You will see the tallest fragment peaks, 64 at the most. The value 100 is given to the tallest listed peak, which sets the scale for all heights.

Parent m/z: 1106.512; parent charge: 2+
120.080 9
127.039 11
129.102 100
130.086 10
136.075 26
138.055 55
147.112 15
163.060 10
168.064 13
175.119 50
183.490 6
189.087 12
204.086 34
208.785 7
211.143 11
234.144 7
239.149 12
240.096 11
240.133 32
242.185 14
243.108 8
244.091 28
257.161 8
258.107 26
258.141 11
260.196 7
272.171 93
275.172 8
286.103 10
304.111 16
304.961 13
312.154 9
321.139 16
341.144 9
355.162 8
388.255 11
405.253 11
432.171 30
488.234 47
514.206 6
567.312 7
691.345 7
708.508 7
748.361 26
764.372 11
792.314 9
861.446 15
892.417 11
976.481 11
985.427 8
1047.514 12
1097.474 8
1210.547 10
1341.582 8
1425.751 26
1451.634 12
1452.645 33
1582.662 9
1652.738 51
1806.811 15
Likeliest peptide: TSDQKPDVMYADIGGMDIQK 99%
Formula: C93H150N24O34S2
Explained intensity: 35%
Protein match: 26S proteasome regulatory subunit 6B (Psmc4, P54775)
Position in protein: 155-174
Termini: one end was not made by the enzyme
Annotated peaks: 147.112 [y1] | 275.172 [y2] | 388.255 [y3] | 691.345 [y6] | 748.361 [y7] | 861.446 [y8] | 976.481 [y9] | 1047.514 [y10] | 1652.738 [y15] | 189.087 [b2] | 304.111 [b3] | 432.171 [b4] | 129.102 [y1-H2O] | 130.086 [y1-NH3] | 257.161 [y2-H2O] | 258.141 [y2-NH3] | 286.103 [b3-H2O] | 985.427 [b9-NH3] | 312.154 [int. PDV] | 136.075 [Y immonium]

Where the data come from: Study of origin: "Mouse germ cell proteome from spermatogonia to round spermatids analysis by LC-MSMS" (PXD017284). The sample material stems from Mus musculus. Sample conditions: material: male germ cells; time: round spermatids; fraction: fraction 1. Proteins were digested with trypsin. Instrument: Q Exactive HF, HCD.